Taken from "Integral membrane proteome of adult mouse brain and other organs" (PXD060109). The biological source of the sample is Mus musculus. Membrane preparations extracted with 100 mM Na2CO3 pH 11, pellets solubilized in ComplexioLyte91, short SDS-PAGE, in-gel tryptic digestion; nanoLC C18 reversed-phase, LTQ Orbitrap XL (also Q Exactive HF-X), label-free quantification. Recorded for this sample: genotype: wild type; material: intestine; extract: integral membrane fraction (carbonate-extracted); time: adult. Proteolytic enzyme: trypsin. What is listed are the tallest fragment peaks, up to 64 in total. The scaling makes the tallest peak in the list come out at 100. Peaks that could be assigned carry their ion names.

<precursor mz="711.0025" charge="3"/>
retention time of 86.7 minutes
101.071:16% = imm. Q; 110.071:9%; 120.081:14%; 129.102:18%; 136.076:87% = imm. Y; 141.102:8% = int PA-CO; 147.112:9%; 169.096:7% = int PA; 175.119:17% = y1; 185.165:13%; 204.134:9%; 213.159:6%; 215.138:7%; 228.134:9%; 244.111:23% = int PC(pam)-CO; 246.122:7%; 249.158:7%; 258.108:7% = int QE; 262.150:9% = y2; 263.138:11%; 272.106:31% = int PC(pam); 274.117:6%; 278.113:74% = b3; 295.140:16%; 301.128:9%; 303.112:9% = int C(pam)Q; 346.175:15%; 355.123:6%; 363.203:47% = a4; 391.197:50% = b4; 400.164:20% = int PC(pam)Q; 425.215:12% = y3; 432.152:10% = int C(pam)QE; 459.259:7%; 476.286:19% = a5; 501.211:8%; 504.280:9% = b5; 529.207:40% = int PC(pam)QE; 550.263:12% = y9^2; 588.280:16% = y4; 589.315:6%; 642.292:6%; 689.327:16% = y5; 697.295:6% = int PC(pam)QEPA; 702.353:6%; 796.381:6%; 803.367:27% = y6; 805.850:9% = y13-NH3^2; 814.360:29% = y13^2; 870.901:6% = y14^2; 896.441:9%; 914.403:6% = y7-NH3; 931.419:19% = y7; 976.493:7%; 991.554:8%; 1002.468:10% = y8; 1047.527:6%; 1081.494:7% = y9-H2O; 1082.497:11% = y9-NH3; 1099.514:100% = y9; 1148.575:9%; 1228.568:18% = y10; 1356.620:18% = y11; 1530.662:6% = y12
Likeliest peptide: GGYILPC(pam)QEPAQNTYYSR 0.90
Modified residues: propionamide on C7
Error: +0.8 ppm
Share of listed intensity explained: 76%
Backbone bonds with an ion: 15 of 17
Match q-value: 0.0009
Organism: Mus musculus
Observed mass: 2129.986 Da